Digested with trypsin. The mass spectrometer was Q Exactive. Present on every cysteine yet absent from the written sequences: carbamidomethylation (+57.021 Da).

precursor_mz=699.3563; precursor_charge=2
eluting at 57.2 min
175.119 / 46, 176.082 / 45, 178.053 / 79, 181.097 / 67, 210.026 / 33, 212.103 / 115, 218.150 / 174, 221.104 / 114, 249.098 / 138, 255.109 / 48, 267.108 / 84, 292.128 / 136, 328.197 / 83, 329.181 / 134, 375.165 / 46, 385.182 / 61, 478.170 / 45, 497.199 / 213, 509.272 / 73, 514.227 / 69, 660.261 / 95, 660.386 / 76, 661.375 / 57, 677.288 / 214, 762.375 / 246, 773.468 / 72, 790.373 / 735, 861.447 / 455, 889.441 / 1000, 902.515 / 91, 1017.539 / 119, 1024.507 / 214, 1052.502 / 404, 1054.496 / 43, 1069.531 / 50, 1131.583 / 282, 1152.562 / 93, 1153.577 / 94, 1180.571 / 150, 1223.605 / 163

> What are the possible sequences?
[Acetyl]-ADREYLVYQAK
Posterior probability: 0.99

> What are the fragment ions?
y2	218.15
internal YQ	292.13
y3-18	328.20
y3-17	329.18
b3	385.18
b4-17	497.20
y4	509.27
b4	514.23
b5-17	660.26
b5	677.29
a6	762.38
b6	790.37
a7	861.45
b7	889.44
a8	1024.51
b8	1052.50
a9	1152.56
b9	1180.57

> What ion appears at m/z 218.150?
Identity of m/z 218.150: y2 - the last 2 residues (AK), charge 1+.

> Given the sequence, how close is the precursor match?
-0.5 ppm, based on a calculated m/z of 699.3566.

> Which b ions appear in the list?
b3, b4, b5, b6, b7, b8 and b9.